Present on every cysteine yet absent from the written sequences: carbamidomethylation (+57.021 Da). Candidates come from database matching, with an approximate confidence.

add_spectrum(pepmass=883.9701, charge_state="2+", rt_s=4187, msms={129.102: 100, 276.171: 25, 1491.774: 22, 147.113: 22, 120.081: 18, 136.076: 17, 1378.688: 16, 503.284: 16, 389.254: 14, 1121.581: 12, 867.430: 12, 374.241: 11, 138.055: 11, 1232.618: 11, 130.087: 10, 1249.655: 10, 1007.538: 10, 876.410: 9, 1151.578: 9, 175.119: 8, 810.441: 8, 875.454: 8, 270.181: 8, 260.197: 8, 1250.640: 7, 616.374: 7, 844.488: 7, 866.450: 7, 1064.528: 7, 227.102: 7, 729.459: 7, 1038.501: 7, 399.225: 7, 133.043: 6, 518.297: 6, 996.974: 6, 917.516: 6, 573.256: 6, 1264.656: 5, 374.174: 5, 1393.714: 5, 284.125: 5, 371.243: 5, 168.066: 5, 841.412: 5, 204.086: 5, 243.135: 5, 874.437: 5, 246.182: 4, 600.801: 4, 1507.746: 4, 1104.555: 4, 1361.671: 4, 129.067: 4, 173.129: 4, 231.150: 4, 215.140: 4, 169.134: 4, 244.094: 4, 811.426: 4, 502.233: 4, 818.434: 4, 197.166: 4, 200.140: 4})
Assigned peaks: 147.113: y1, 260.197: y2, 374.241: y3, 503.284: y4, 616.374: y5, 729.459: y6, 844.488: y7, 1007.538: y8, 1121.581: y9, 1249.655: y10, 1378.688: y11, 1491.774: y12, 810.441: y13^2+, 276.171: b2, 389.254: b3, 518.297: b4, 1038.501: b8, 1151.578: b9, 1264.656: b10, 1393.714: b11, 1507.746: b12, 129.102: y1-18, 130.087: y1-17, 1104.555: y9-17, 1232.618: y10-17, 1361.671: y11-17, 371.243: b3-18, 875.454: precursor-17^2+, 215.140: internal-LE-28, 243.135: internal-LE, 244.094: internal-EN, 120.081: imm(F), 136.076: imm(Y)
Proposed sequence: FKLEQNYDLIENLK
Confidence: confident
Could also be: none found
Calculated monoisotopic mass: 1765.9251 Da | Cleavages seen: 13 of 13 | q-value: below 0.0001 | From protein: Serpin peptidase inhibitor, clade D (heparin cofactor), member 1 (serpind1, A0A8C4F9N2) | Taxon: Dicentrarchus labrax | Observed mass: 1765.926 Da

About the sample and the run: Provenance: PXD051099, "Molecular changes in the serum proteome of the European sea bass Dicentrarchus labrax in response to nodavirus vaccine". Material from Dicentrarchus labrax was analysed. The sample: material: blood serum. Digestion enzyme: trypsin. Measurements were performed with Orbitrap Exploris 480 as the instrument.